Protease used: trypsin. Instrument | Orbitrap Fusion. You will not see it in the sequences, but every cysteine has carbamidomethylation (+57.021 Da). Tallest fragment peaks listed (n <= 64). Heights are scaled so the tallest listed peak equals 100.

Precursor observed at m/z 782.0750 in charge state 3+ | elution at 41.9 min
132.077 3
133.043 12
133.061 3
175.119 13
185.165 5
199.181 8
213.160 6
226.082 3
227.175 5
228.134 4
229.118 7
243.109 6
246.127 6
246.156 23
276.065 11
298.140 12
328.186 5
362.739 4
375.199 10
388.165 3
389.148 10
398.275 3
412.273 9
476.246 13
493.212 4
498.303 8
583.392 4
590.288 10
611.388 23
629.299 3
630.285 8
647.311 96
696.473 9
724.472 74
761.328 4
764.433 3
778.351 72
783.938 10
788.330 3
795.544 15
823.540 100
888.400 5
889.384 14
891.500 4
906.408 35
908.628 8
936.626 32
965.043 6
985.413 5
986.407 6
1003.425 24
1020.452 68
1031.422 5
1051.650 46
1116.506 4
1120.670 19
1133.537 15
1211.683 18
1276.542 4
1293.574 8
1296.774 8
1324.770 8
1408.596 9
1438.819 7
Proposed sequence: IREVLLVLDCLNQMGNTEAR
Posterior probability: 99%
Other candidates: none close
Modifications: only the fixed ones | Formula: C98H170N30O32S2 | Calculated mass: 2343.2039 Da | Precursor error: -0.3 ppm | Explained intensity: 91%
Peak identities:
132.077 3 n/a
133.043 12 Imm-C(cam)
133.061 3 n/a
175.119 13 y1
185.165 5 internal-VL-CO
199.181 8 internal-LL-CO
213.160 6 internal-VL
226.082 3 n/a
227.175 5 internal-LL
228.134 4 internal-LN
229.118 7 internal-EV
243.109 6 internal-NQ
246.127 6 n/a
246.156 23 y2
276.065 11 internal-DC
298.140 12 n/a
328.186 5 internal-VLD
362.739 4 b6 2+
375.199 10 y3
388.165 3 internal-CLN
389.148 10 internal-LDC
398.275 3 n/a
412.273 9 b7 2+
476.246 13 y4
493.212 4 n/a
498.303 8 b4
583.392 4 a5
590.288 10 y5
611.388 23 b5
629.299 3 y6-H2O
630.285 8 y6-NH3
647.311 96 y6
696.473 9 a6
724.472 74 b6
761.328 4 n/a
764.433 3 n/a
778.351 72 y7
783.938 10 b13 2+
788.330 3 n/a
795.544 15 a7
823.540 100 b7
888.400 5 y8-H2O
889.384 14 y8-NH3
891.500 4 n/a
906.408 35 y8
908.628 8 a8
936.626 32 b8
965.043 6 n/a
985.413 5 n/a
986.407 6 n/a
1003.425 24 y9-NH3
1020.452 68 y9
1031.422 5 n/a
1051.650 46 b9
1116.506 4 y10-NH3
1120.670 19 n/a
1133.537 15 y10
1211.683 18 b10
1276.542 4 y11-NH3
1293.574 8 y11
1296.774 8 a11
1324.770 8 b11
1408.596 9 y12
1438.819 7 b12